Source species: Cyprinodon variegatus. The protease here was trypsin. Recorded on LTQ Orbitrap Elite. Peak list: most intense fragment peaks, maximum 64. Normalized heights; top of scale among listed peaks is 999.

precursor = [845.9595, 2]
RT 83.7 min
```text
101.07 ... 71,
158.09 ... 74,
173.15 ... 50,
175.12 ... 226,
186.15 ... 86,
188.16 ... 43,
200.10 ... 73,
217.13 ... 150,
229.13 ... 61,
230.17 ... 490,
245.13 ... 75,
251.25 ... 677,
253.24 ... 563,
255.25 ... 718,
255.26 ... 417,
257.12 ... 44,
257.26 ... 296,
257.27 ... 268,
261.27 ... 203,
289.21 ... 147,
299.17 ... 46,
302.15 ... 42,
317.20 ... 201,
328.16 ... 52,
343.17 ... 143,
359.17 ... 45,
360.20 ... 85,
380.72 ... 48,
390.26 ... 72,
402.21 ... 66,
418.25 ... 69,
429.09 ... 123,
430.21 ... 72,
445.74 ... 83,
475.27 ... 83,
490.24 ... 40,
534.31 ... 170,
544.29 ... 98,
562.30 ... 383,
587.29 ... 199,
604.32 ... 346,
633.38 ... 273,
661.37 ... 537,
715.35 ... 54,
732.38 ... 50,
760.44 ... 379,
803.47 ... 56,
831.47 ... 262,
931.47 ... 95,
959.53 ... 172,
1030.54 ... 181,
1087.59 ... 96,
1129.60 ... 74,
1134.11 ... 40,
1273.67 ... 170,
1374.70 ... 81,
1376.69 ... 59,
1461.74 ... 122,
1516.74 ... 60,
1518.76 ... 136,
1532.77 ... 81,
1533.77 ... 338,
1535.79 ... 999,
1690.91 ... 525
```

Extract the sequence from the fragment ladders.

The neutral mass calculated from the precursor m/z 845.9595 and charge 2+ is 1689.904 Da.

The y ions, taken from the C-terminus, build up from water plus a proton (19.018):
y1 175.12: +156.10 = R
y(n) 360.20: +185.08 = tentatively A + N, or G + Q, order unknown
y(n) 604.32: +244.12 = tentatively F + P, or L/I + M, order unknown
y(n) 732.38: +128.06 = Q
y(n) 931.47: +199.09 = tentatively A + Q, order unknown
y(n) 1030.54: +99.07 = V
y(n) 1129.60: +99.06 = V
y(n) 1273.67: +144.07 = tentatively G + S, order unknown
MH+ - last y ion: 417.24 = tentatively G + M, or S + T, after taking off the terminal +229.16, order unknown

Start at 1.007 (a proton) and follow the b series from the N-terminus:
b1 317.20: +316.19 = S with the terminal +229.16
b2 418.25: +101.05 = T
b3 475.27: +57.02 = G
b4 562.30: +87.03 = S
b5 661.37: +99.07 = V
b6 760.44: +99.07 = V
b7 831.47: +71.03 = A
b8 959.53: +128.06 = Q
b9 1087.59: +128.06 = Q

Partial sequence: (tmt)-STGSVVAQQ[244.12 Da][185.08 Da]R.

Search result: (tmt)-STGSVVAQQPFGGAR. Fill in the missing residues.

244.12: PF, 244.121 by calculation
185.08: GGA, 185.080 by calculation
Peptide mass: 1689.900 Da (calculated).

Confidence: near certain
Labelled peaks: 175.12: y1; 360.20: y4; 604.32: y6; 732.38: y7; 931.47: y9; 1030.54: y10; 1129.60: y11; 1273.67: y13; 317.20: b1; 418.25: b2; 475.27: b3; 562.30: b4; 661.37: b5; 760.44: b6; 831.47: b7; 959.53: b8; 1087.59: b9; 158.09: y1-NH3; 229.13: y2-NH3; 343.17: y4-NH3; 490.24: y5-NH3; 587.29: y6-NH3; 715.35: y7-NH3; 544.29: b4-H2O; 289.21: a1; 390.26: a2; 534.31: a4; 633.38: a5; 1690.91: p; 299.17: int VAQ; 302.15: int PFG; 328.16: int AQQ; 359.17: int PFGG; 430.21: int QPFG; 101.07: Q immonium; 230.17: whole tag